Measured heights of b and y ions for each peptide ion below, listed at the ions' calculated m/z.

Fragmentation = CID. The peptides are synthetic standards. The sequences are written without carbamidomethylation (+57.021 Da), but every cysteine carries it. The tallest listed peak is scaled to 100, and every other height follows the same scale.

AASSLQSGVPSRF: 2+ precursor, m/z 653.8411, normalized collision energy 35
230.1135	1	b(3)
317.1456	1	b(4)
322.1874	1	y(2)
375.2007	1	y(7)(2+)
409.2194	1	y(3)
430.2296	3	b(5)
439.2299	1	y(8)(2+)
506.2722	100	y(4)
539.2880	1	y(10)(2+)
558.2882	4	b(6)
571.3016	10	b(12)(2+)
582.8040	4	y(11)(2+)
605.3406	3	y(5)
618.3226	1	y(12)(2+)
645.3203	2	b(7)
662.3621	7	y(6)
702.3417	2	b(8)
749.3940	10	y(7)
801.4101	56	b(9)
877.4526	10	y(8)
898.4629	1	b(10)
985.4949	1	b(11)
990.5367	2	y(9)
1077.5687	1	y(10)
1141.5961	1	b(12)
1164.6007	1	y(11)
1235.6378	1	y(12)

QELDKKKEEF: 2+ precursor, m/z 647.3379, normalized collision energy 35
258.1085	18	b(2)
295.1288	7	y(2)
371.1925	6	b(3)
404.7318	65	y(6)(2+)
424.1714	14	y(3)
462.2453	9	y(7)(2+)
486.2195	24	b(4)
500.2771	23	b(8)(2+)
518.7873	52	y(8)(2+)
552.2664	43	y(4)
564.7984	100	b(9)(2+)
583.3086	12	y(9)(2+)
614.3144	5	b(5)
680.3614	56	y(5)
742.4094	18	b(6)
808.4564	92	y(6)
870.5043	9	b(7)
923.4833	33	y(7)
999.5469	4	b(8)
1036.5674	41	y(8)

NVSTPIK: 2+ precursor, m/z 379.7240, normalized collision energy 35
147.1128	10	y(1)
214.1186	28	b(2)
260.1969	3	y(2)
273.1683	2	y(5)(2+)
301.1506	17	b(3)
322.7025	29	y(6)(2+)
357.2496	61	y(3)
402.1983	7	b(4)
458.2973	21	y(4)
499.2511	3	b(5)
545.3293	100	y(5)
612.3351	4	b(6)
644.3978	8	y(6)

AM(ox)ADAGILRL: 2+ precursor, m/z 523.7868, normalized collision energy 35
219.0798	28	b(2)
286.2000	1	y(5)(2+)
288.2030	22	y(2)
290.1169	12	b(3)
321.7185	1	y(6)(2+)
379.2320	1	y(7)(2+)
401.2871	45	y(3)
405.1439	19	b(4)
414.7505	1	y(8)(2+)
458.2395	100	b(9)(2+)
476.1810	20	b(5)
488.2682	14	y(9)(2+)
514.3712	26	y(4)
533.2025	4	b(6)
571.3926	56	y(5)
642.4297	37	y(6)
646.2865	21	b(7)
757.4567	34	y(7)
759.3705	12	b(8)
828.4938	92	y(8)
915.4717	2	b(9)
975.5292	1	y(9)

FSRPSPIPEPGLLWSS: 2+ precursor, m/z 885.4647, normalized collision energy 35
379.1612	5	y(3)
391.2088	6	b(3)
488.2616	1	b(4)
492.2453	2	y(4)
506.2665	1	b(9)(2+)
575.2936	3	b(5)
583.3036	1	b(11)(2+)
605.3293	1	y(5)
639.8457	2	b(12)(2+)
662.3508	1	y(6)
672.3464	2	b(6)
696.3877	14	b(13)(2+)
759.4036	53	y(7)
768.4145	7	y(14)(2+)
785.4304	75	b(7)
789.4274	100	b(14)(2+)
811.9305	4	y(15)(2+)
832.9434	62	b(15)(2+)
888.4462	1	y(8)
985.4989	63	y(9)
1011.5258	58	b(9)
1098.5830	1	y(10)
1108.5786	1	b(10)
1165.6000	3	b(11)
1195.6357	3	y(11)
1278.6841	15	b(12)
1282.6677	1	y(12)
1379.7206	10	y(13)
1391.7682	27	b(13)
1535.8217	1	y(14)
1577.8475	1	b(14)
1622.8536	1	y(15)
1664.8795	1	b(15)

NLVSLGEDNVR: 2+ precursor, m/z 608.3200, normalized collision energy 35
175.1190	1	y(1)
228.1343	14	b(2)
274.1874	2	y(2)
327.2027	42	b(3)
345.1643	1	y(6)(2+)
388.2303	2	y(3)
401.7063	1	y(7)(2+)
414.2347	8	b(4)
494.7565	12	y(9)(2+)
503.2572	8	y(4)
527.3188	15	b(5)
551.2986	2	y(10)(2+)
584.3402	4	b(6)
632.2998	12	y(5)
689.3213	74	y(6)
713.3828	3	b(7)
802.4053	20	y(7)
828.4098	2	b(8)
889.4374	100	y(8)
942.4527	2	b(9)
988.5058	47	y(9)
1041.5211	5	b(10)
1101.5898	1	y(10)

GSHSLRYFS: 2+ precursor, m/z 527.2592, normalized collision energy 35
145.0608	1	b(2)
185.0795	1	b(4)(2+)
253.1183	2	y(2)
282.1197	7	b(3)
319.6721	2	b(6)(2+)
343.1870	4	y(5)(2+)
369.1517	9	b(4)
401.2037	7	b(7)(2+)
416.1816	4	y(3)
455.2325	66	y(7)(2+)
474.7379	100	b(8)(2+)
482.2358	9	b(5)
498.7485	46	y(8)(2+)
572.2827	13	y(4)
638.3369	6	b(6)
685.3668	20	y(5)
772.3988	30	y(6)
801.4002	5	b(7)
909.4577	1	y(7)
948.4686	3	b(8)
996.4897	1	y(8)

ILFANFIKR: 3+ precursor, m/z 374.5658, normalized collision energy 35
152.1106	1	y(2)(2+)
175.1190	1	y(1)
227.1754	66	b(2)
282.1868	1	y(4)(2+)
303.2139	1	y(2)
339.2083	4	y(5)(2+)
374.7269	1	y(6)(2+)
416.2980	2	y(3)
445.2809	1	b(4)
448.2610	100	y(7)(2+)
504.8031	64	y(8)(2+)
559.3239	1	b(5)
563.3664	3	y(4)
677.4093	1	y(5)
706.3923	1	b(6)
748.4464	1	y(6)
819.4763	1	b(7)
895.5148	1	y(7)

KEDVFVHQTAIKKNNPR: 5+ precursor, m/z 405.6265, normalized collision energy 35
136.5895	1	y(2)(2+)
175.1190	2	y(1)
187.0895	1	b(3)(2+)
193.6110	1	y(3)(2+)
210.1224	1	y(5)(3+)
250.6324	1	y(4)(2+)
252.8207	1	y(6)(3+)
258.1448	1	b(2)
272.1717	7	y(2)
285.8168	1	b(7)(3+)
290.5154	2	y(7)(3+)
310.1579	1	b(5)(2+)
314.1944	1	y(8)(3+)
314.6799	3	y(5)(2+)
347.8770	2	y(9)(3+)
359.6921	1	b(6)(2+)
362.1856	1	b(9)(3+)
373.1718	8	b(3)
378.7274	8	y(6)(2+)
385.8646	3	b(10)(3+)
386.2146	3	y(3)
390.5632	3	y(10)(3+)
423.5593	1	b(11)(3+)
428.2216	2	b(7)(2+)
435.2694	17	y(7)(2+)
436.2495	96	y(11)(3+)
466.2576	4	b(12)(3+)
469.2723	100	y(12)(3+)
470.7880	25	y(8)(2+)
472.2402	12	b(4)
492.2509	1	b(8)(2+)
500.2576	3	y(4)
508.9559	1	b(13)(3+)
521.3118	5	y(9)(2+)
542.7747	4	b(9)(2+)
546.9703	2	b(14)(3+)
551.3179	4	y(14)(3+)
578.2933	2	b(10)(2+)
585.3411	12	y(10)(2+)
589.6602	2	y(15)(3+)
617.3355	1	b(16)(3+)
619.3086	6	b(5)
628.3525	3	y(5)
632.6744	1	y(16)(3+)
634.8353	1	b(11)(2+)
653.8705	3	y(11)(2+)
703.4048	1	y(12)(2+)
718.3770	1	b(6)
756.4475	1	y(6)
826.4732	1	y(14)(2+)
855.4359	1	b(7)
869.5316	1	y(7)
940.5687	1	y(8)
1041.6163	1	y(9)

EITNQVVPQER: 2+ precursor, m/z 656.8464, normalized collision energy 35
243.1339	1	b(2)
304.1616	1	y(2)
344.1816	1	b(3)
364.2085	1	y(6)(2+)
428.2378	1	y(7)(2+)
432.2201	1	y(3)
458.2245	1	b(4)
485.2592	1	y(8)(2+)
529.2729	100	y(4)
535.7831	6	y(9)(2+)
586.2831	4	b(5)
592.3251	1	y(10)(2+)
628.3413	26	y(5)
685.3515	9	b(6)
727.4097	9	y(6)
784.4199	34	b(7)
855.4683	3	y(7)
881.4727	1	b(8)
969.5112	2	y(8)
1009.5313	1	b(9)
1070.5588	2	y(9)
1138.5739	2	b(10)
1183.6429	1	y(10)

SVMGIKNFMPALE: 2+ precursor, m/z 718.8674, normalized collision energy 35
261.1445	9	y(2)
318.1482	1	b(3)
332.1816	1	y(3)
375.1697	2	b(4)
429.2344	60	y(4)
439.2336	1	b(8)(2+)
475.2442	1	y(8)(2+)
488.2537	6	b(5)
553.2803	5	b(10)(2+)
560.2748	12	y(5)
560.2970	12	y(10)(2+)
588.7988	25	b(11)(2+)
616.3487	3	b(6)
625.8172	9	y(11)(2+)
645.3409	45	b(12)(2+)
675.3514	5	y(12)(2+)
707.3433	1	y(6)
730.3916	1	b(7)
821.3862	3	y(7)
877.4600	13	b(8)
949.4811	11	y(8)
1008.5005	100	b(9)
1062.5652	2	y(9)
1105.5533	1	b(10)
1119.5867	4	y(10)
1176.5905	15	b(11)
1250.6272	1	y(11)
1289.6744	2	b(12)

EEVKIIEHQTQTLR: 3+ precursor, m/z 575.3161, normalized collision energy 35
175.1190	4	y(1)
195.1290	1	y(3)(2+)
243.6316	1	b(4)(2+)
259.0925	6	b(2)
259.1583	6	y(4)(2+)
288.2030	2	y(2)
356.7156	3	b(6)(2+)
358.1609	1	b(3)
373.7114	5	y(6)(2+)
389.2507	5	y(3)
421.2369	1	b(7)(2+)
442.2408	19	y(7)(2+)
489.7664	44	b(8)(2+)
506.7621	5	y(8)(2+)
517.3093	10	y(4)
553.7957	16	b(9)(2+)
563.3042	100	y(9)(2+)
599.3399	2	b(5)
604.3195	1	b(10)(2+)
618.3569	35	y(5)
619.8462	33	y(10)(2+)
668.3488	2	b(11)(2+)
683.8937	11	y(11)(2+)
712.4240	3	b(6)
733.4279	27	y(12)(2+)
746.4155	20	y(6)
775.4147	4	b(13)(2+)
797.9492	2	y(13)(2+)
841.4666	3	b(7)
883.4744	2	y(7)
978.5255	4	b(8)
1012.5170	2	y(8)
1106.5841	1	b(9)
1238.6852	1	y(10)

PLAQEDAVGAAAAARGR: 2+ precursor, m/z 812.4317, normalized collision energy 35
232.1404	1	y(2)
282.1812	4	b(3)
372.2172	1	y(8)(2+)
388.2415	1	y(3)
400.7279	2	y(9)(2+)
410.2398	8	b(4)
450.2621	1	y(10)(2+)
459.2786	1	y(4)
485.7807	44	y(11)(2+)
530.3157	2	y(5)
539.2824	11	b(5)
543.2941	17	y(12)(2+)
601.3528	4	y(6)
607.8154	5	y(13)(2+)
654.3093	65	b(6)
672.3900	8	y(7)
696.8651	1	b(15)(2+)
707.3633	20	y(15)(2+)
725.3464	8	b(7)
725.3759	8	b(16)(2+)
743.4271	9	y(8)
763.9053	9	y(16)(2+)
800.4485	14	y(9)
824.4149	4	b(8)
881.4363	2	b(9)
899.5170	7	y(10)
952.4734	8	b(10)
970.5541	100	y(11)
1023.5106	2	b(11)
1085.5811	10	y(12)
1094.5476	1	b(12)
1165.5848	1	b(13)
1214.6237	2	y(13)
1236.6219	1	b(14)
1342.6823	1	y(14)
1392.7230	7	b(15)
1413.7194	1	y(15)
1449.7445	5	b(16)
1526.8033	1	y(16)